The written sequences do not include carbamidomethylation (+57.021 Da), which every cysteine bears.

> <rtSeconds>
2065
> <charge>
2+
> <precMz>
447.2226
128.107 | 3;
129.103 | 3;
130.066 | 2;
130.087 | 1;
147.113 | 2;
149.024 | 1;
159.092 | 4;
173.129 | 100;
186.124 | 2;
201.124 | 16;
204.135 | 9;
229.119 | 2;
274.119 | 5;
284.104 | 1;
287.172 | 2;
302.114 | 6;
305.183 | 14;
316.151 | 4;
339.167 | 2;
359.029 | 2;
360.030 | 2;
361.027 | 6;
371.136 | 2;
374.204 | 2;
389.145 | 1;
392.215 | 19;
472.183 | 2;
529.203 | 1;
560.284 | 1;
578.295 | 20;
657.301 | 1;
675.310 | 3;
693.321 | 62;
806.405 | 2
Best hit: SLDWSTGK, 0.99
Modifications: none
Intensity explained: 92%
Protein match: Diphthine methyltransferase (DPH7, Q9BTV6)
Species: Homo sapiens
Residues the ladder does not order: none
Peak identities: a2 at 173.129 | y6 at 693.321 | y5 at 578.295 | y4 at 392.215 | b2 at 201.124 | y3 at 305.183 | y2 at 204.135 | int(DW) at 302.114 | int(WS) at 274.119 | immonium W at 159.092 | b3 at 316.151 | y6-18 at 675.310 | y1-18 at 129.103 | y1 at 147.113 | y7 at 806.405 | int(DWS-18) at 371.136 | y4-18 at 374.204 | y2-18 at 186.124 | y3-18 at 287.172 | int(LD) at 229.119 | int(DWS) at 389.145 | y5-18 at 560.284 | y1-17 at 130.087

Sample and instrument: The origin of the sample is Homo sapiens. The technique used to fragment the peptides was HCD.